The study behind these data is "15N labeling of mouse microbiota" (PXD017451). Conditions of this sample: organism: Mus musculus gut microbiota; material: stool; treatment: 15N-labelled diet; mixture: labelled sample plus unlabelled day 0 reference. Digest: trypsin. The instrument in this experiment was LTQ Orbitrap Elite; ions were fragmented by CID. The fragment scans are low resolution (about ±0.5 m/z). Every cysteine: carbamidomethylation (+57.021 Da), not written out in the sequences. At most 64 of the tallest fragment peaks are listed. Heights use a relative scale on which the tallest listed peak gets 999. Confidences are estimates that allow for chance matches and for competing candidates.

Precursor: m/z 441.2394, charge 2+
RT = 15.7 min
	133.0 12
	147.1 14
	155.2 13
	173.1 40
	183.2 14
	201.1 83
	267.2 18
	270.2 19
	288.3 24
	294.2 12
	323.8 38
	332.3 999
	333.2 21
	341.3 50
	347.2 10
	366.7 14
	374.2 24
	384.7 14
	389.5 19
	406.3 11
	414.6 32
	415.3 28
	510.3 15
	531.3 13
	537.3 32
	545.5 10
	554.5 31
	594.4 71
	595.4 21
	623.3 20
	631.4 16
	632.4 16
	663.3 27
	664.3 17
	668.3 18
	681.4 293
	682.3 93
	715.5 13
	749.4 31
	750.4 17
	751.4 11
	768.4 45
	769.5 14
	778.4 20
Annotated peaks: 173.1 (a2+), 201.1 (b2+), 288.3 (b3+), 332.3 (y6-H2O++), 341.3 (y6++), 374.2 (y3+), 537.3 (y4+), 594.4 (y5+), 595.4 (y5+ isotope), 663.3 (y6-H2O+), 681.4 (y6+), 682.3 (y6+ isotope), 749.4 (b7+), 768.4 (y7+), 769.5 (y7+ isotope)
Sequence: LSSGYKIN
Confidence: 0.99
Mods: none
Molecular formula: C39H64N10O13
Calculated mass: 880.4654 Da
Cleavages seen: 6 of 7
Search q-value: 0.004
Measured neutral mass: 880.464 Da
Peptide ends: one end was not made by the enzyme
Order taken from the database: K6-I7